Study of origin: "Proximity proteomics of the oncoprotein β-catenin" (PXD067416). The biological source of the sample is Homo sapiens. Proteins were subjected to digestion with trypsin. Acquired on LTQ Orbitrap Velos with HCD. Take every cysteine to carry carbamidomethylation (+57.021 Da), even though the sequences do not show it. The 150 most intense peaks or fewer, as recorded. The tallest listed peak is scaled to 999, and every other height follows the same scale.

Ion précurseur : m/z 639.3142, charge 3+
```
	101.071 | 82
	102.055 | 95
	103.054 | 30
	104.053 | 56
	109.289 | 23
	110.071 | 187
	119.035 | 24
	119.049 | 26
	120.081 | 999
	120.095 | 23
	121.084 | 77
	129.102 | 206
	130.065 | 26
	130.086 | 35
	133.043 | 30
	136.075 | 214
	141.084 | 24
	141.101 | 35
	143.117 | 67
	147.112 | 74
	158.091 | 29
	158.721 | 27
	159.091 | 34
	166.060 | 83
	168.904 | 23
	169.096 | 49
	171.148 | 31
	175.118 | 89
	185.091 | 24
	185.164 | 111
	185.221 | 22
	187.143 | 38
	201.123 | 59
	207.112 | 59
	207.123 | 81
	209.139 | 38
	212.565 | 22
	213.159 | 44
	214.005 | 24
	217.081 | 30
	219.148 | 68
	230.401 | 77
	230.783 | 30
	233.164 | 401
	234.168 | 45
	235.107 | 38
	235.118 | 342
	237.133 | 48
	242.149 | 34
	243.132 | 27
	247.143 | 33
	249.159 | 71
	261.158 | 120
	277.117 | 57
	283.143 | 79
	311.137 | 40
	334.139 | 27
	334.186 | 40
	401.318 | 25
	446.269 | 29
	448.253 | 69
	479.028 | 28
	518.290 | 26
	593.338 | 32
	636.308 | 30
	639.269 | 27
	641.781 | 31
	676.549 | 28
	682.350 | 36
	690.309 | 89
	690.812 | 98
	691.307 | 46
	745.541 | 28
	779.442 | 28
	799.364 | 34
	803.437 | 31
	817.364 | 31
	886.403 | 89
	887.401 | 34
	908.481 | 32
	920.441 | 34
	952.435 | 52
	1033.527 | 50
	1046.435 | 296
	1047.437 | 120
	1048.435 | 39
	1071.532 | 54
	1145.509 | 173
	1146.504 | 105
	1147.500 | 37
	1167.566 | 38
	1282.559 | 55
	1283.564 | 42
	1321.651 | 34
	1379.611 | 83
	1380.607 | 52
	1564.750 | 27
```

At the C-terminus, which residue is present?
Residue: arginine (R).

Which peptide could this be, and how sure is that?
LFYLPHVCSYTCLSR
Confidence in the match: 0.99
Runners-up: none in contention

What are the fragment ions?
imm. H 110.07, imm. F 120.08, imm. F M+1 121.08, imm. C(cam) 133.04, imm. Y 136.08, y1-17 158.09, y1 175.12, LS internal 201.12, PH-28 internal 207.12, HV-28 internal 209.14, a2 233.16, a2 M+1 234.17, PH internal 235.12, HV internal 237.13, b2 261.16, FY-28 internal 283.14, FY internal 311.14, PHV internal 334.19, y5 636.31, y10^2 641.78, y11^2 690.31, y11^2 M+1 690.81, y11^2 M+2 691.31, y6 799.36, y7 886.40, y7 M+1 887.40, y8 1046.44, y8 M+1 1047.44, y8 M+2 1048.44, y9 1145.51, y9 M+1 1146.50, y9 M+2 1147.50, y10 1282.56, y10 M+1 1283.56, y11 1379.61, y11 M+1 1380.61